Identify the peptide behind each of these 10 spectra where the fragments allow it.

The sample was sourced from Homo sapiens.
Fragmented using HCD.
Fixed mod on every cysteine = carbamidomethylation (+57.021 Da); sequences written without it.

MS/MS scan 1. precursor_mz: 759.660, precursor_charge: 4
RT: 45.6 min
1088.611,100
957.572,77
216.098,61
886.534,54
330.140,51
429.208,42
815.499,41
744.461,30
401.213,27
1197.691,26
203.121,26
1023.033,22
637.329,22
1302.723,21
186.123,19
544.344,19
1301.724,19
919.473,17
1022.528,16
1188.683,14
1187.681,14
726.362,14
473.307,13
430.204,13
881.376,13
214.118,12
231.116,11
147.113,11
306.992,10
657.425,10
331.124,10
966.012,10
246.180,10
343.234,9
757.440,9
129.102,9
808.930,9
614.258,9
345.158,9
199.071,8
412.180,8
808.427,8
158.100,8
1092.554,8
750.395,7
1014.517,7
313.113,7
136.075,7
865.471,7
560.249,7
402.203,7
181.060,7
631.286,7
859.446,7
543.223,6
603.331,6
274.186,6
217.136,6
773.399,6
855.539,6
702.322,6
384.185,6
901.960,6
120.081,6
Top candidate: LSVFGDRSTGETIRSQNVMAAASIANIVK, probability 90%
Peaks accounted for:
147.113  y1
246.180  y2
473.307  y4
544.344  y5
657.425  y6
744.461  y7
815.499  y8
886.534  y9
957.572  y10
1088.611  y11
1187.681  y12
1301.724  y13
129.102  y1-H2O
750.395  y15-NH3^2
214.118  int AAA
330.140  int SQN
345.158  int NVM
429.208  int SQNV
120.081  Imm-F
1188.683  y12 13C
1302.723  y13 13C

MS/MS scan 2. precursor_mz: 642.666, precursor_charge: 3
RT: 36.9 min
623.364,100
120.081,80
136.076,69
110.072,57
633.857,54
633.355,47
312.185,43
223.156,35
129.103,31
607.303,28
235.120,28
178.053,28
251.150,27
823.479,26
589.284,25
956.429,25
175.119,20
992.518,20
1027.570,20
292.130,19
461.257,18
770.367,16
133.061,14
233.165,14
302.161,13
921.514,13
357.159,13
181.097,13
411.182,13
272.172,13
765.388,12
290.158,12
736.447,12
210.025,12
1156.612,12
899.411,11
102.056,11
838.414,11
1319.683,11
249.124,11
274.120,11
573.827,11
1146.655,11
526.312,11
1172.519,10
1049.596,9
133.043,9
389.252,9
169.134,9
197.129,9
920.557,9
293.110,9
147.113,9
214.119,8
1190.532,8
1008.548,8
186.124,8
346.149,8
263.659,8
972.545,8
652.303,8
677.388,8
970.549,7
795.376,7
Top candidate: HICPVYEGFSLPHLTR, probability 99%
Peaks accounted for:
175.119  y1
389.252  y3
526.312  y4
263.659  y4^2
623.364  y5
312.185  y5^2
736.447  y6
823.479  y7
970.549  y8
1027.570  y9
1156.612  y10
1319.683  y11
838.414  y14^2
251.150  b2
411.182  b3
607.303  b5
770.367  b6
899.411  b7
956.429  b8
1190.532  b10
186.124  y3-H2O^2
1172.519  b10-H2O
223.156  a2
169.134  int PV-CO
197.129  int PV
235.120  int PH
274.120  int IC
292.130  int GFS
357.159  int CPV
102.056  Imm-E
110.072  Imm-H
120.081  Imm-F
133.043  Imm-C(cam)
136.076  Imm-Y

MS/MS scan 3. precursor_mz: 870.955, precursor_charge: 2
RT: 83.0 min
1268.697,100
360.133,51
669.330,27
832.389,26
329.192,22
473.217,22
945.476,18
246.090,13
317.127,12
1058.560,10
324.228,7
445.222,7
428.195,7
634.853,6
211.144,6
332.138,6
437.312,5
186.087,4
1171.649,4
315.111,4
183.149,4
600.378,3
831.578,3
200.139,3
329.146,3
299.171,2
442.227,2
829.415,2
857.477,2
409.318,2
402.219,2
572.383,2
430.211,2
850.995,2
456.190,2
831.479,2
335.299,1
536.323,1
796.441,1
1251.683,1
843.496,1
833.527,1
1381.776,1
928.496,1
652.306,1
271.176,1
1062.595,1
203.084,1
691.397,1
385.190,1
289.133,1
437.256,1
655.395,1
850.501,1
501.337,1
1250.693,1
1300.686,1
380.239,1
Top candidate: [Carbamyl]-MANIPLLLYPQDGPR, probability 99%
Peaks accounted for:
329.192  y3
669.330  y6
832.389  y7
945.476  y8
1058.560  y9
1171.649  y10
1268.697  y11
634.853  y11^2
1381.776  y12
691.397  y12^2
246.090  b2
360.133  b3
473.217  b4
796.441  b7
652.306  y6-NH3
1250.693  y11-H2O
456.190  b4-NH3
332.138  a3
445.222  a4
183.149  int IP-CO
186.087  int AN
211.144  int IP
299.171  int ANI
324.228  int IPL
437.312  int IPLL
600.378  int PLLLY

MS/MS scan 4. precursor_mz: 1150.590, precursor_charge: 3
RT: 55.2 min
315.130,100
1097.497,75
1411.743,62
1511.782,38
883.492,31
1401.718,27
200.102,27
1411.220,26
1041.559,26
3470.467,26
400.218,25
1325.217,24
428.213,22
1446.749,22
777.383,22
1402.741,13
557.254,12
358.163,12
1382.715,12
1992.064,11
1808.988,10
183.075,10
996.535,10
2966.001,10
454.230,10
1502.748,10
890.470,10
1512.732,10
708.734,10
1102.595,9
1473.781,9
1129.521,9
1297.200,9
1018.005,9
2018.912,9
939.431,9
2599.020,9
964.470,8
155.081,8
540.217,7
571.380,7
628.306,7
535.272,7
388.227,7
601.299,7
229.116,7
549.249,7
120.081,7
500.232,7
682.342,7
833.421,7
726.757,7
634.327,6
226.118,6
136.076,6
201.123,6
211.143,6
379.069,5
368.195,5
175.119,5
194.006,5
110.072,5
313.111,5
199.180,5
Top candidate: [Carbamyl]-LGTLEAQERGLPTLTRDKELSGDVHYQSHR, probability 60%
Peaks accounted for:
175.119  y1
964.470  y16^2
1411.743  y24^2
1511.782  y26^2
1402.741  y24-H2O^2
1502.748  y26-H2O^2
110.072  Imm-H
136.076  Imm-Y

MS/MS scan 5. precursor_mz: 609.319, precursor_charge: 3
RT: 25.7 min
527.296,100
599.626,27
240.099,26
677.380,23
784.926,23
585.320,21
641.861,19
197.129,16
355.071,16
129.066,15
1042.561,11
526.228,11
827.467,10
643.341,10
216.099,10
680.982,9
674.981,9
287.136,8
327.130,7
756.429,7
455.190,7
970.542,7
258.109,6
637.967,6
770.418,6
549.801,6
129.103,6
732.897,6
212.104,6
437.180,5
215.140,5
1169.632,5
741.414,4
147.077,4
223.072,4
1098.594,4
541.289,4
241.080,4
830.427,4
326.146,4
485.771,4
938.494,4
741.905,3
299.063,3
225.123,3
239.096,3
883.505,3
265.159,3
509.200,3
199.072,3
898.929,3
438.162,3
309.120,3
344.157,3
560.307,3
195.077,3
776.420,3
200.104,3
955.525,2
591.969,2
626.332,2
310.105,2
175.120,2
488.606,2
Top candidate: EQSQALAQSIKDPGPTR, probability 99%
Peaks accounted for:
175.120  y1
527.296  y5
770.418  y7
883.505  y8
970.542  y9
485.771  y9^2
1098.594  y10
549.801  y10^2
1169.632  y11
585.320  y11^2
641.861  y12^2
677.380  y13^2
741.414  y14^2
784.926  y15^2
258.109  b2
541.289  y10-NH3^2
732.897  y14-NH3^2
776.420  y15-NH3^2
240.099  b2-H2O
241.080  b2-NH3
327.130  b3-H2O
455.190  b4-H2O
526.228  b5-H2O
200.104  int QA
216.099  int QS
287.136  int SQA
326.146  int QSQ-H2O
344.157  int QSQ

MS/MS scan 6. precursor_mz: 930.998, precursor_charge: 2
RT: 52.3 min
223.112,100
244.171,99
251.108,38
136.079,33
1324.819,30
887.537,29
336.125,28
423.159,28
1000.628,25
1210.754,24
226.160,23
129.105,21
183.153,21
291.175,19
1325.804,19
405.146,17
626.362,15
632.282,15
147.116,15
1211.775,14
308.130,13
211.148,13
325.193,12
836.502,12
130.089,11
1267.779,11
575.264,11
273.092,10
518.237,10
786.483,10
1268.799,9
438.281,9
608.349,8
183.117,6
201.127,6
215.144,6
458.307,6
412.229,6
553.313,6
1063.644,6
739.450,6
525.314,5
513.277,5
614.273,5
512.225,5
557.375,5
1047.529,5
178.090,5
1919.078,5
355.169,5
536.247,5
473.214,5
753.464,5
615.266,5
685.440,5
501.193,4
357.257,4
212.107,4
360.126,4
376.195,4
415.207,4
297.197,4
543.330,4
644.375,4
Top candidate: SYGDLGGPIITTQVTIPK with an M+1 precursor, probability 90%
Peaks accounted for:
147.116  y1
244.171  y2
357.257  y3
458.307  y4
557.375  y5
685.440  y6
786.483  y7
887.537  y8
1000.628  y9
1210.754  y11
1267.779  y12
1324.819  y13
251.108  b2
308.130  b3
423.159  b4
536.247  b5
129.105  y1-H2O
130.089  y1-NH3
226.160  y2-H2O
405.146  b4-H2O
518.237  b5-H2O
632.282  b7-H2O
223.112  a2
136.079  Imm-Y

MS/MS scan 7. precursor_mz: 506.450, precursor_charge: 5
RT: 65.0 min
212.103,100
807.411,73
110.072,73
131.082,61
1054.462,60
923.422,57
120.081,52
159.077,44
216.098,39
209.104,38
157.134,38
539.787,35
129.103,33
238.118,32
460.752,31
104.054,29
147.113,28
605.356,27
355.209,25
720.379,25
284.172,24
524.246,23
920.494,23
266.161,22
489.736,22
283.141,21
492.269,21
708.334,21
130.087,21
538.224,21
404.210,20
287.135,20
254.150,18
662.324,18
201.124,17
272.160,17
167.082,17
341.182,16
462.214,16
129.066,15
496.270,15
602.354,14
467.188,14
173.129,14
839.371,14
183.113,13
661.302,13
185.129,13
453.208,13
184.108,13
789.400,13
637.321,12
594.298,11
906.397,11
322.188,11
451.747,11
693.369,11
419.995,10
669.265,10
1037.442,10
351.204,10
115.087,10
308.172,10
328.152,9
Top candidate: TNAVAHVDDMPN[Deamidated]ALSALSDLHAHK, probability 90%; TNAVAHVDDMPNALSALSDLHAHK with an M+1 precursor, probability 5%
Peaks accounted for (best match):
147.113  y1
284.172  y2
355.209  y3
492.269  y4
605.356  y5
720.379  y6
807.411  y7
404.210  y7^2
920.494  y8
460.752  y8^2
496.270  y9^2
539.787  y10^2
216.098  b2
287.135  b3
594.298  b6
693.369  b7
923.422  b9
462.214  b9^2
1054.462  b10
129.103  y1-H2O
130.087  y1-NH3
266.161  y2-H2O
789.400  y7-H2O
451.747  y8-H2O^2
906.397  b9-NH3
453.208  b9-H2O^2
1037.442  b10-NH3
131.082  int SA-CO
157.134  int AL-CO
159.077  int SA
173.129  int LS-CO
183.113  int LS-H2O
185.129  int AL
201.124  int LS
209.104  int AH
254.150  int ALS-H2O
272.160  int ALS
308.172  int VAH
322.188  int LHA
467.188  int HVDD
104.054  Imm-M
110.072  Imm-H

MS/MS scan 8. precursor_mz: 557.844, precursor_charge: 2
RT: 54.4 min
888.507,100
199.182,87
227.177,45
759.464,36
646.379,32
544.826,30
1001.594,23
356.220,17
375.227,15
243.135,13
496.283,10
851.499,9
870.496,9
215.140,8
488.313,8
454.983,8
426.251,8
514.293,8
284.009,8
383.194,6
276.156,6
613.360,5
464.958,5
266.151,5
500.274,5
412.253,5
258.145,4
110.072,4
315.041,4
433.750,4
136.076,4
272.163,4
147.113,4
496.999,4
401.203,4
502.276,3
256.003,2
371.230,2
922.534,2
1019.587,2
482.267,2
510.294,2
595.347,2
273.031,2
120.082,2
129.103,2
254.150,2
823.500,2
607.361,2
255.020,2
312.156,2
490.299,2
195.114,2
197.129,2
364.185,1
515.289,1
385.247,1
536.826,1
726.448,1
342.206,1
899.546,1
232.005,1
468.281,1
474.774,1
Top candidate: ILELSALVEK, probability 99%
Peaks accounted for:
147.113  y1
276.156  y2
375.227  y3
488.313  y4
646.379  y6
759.464  y7
888.507  y8
1001.594  y9
227.177  b2
356.220  b3
129.103  y1-H2O
258.145  y2-H2O
371.230  y7-H2O^2
870.496  y8-H2O
199.182  a2
215.140  int LE-CO
243.135  int LE
254.150  int LSA-H2O
272.163  int LSA
342.206  int LVE
385.247  int LSAL
401.203  int ELSA

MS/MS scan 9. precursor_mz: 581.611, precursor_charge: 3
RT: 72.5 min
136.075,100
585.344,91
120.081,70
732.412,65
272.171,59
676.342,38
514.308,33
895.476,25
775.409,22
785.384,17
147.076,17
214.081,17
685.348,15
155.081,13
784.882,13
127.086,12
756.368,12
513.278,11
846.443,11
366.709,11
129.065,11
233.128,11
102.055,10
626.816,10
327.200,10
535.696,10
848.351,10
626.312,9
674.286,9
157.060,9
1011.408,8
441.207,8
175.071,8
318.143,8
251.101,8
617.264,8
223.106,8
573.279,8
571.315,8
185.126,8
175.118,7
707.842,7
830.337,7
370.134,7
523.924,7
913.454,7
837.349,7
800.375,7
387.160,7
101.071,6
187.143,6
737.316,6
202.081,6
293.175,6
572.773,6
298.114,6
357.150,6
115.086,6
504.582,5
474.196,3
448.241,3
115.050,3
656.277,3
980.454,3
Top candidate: SSGPYGGGGQYFAKPRN, probability 99%
Peaks accounted for:
514.308  y4
585.344  y5
293.175  y5^2
732.412  y6
366.709  y6^2
895.476  y7
448.241  y7^2
626.312  y12^2
707.842  y13^2
756.368  y14^2
504.582  y14^3
784.882  y15^2
175.071  b2
848.351  b10
1011.408  b11
115.050  y1-H2O
157.060  b2-H2O
214.081  b3-H2O
474.196  b5-H2O
830.337  b10-H2O
147.076  a2
127.086  int GP-CO
155.081  int GP
318.143  int GPY
101.071  Imm-Q
120.081  Imm-F
136.075  Imm-Y
626.816  y12^2 13C
785.384  y15^2 13C

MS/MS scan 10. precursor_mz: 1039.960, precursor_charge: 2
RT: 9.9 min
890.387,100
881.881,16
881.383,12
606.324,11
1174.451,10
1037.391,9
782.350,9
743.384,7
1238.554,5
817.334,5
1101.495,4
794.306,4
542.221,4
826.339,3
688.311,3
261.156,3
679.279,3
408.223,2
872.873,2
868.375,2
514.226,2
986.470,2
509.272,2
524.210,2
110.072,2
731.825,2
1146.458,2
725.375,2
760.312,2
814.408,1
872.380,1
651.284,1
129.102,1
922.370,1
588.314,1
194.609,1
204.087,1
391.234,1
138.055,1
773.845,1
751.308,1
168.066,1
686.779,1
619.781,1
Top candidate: [Carbamyl]-QKTDTSHHDQDHPTFNK, probability 90%
Peaks accounted for:
261.156  y2
408.223  y3
509.272  y4
606.324  y5
743.384  y6
986.470  y8
1101.495  y9
1238.554  y10
619.781  y10^2
688.311  y11^2
731.825  y12^2
782.350  y13^2
890.387  y15^2
129.102  y1-H2O
588.314  y5-H2O
725.375  y6-H2O
881.383  y15-H2O^2
881.881  y15-NH3^2
110.072  Imm-H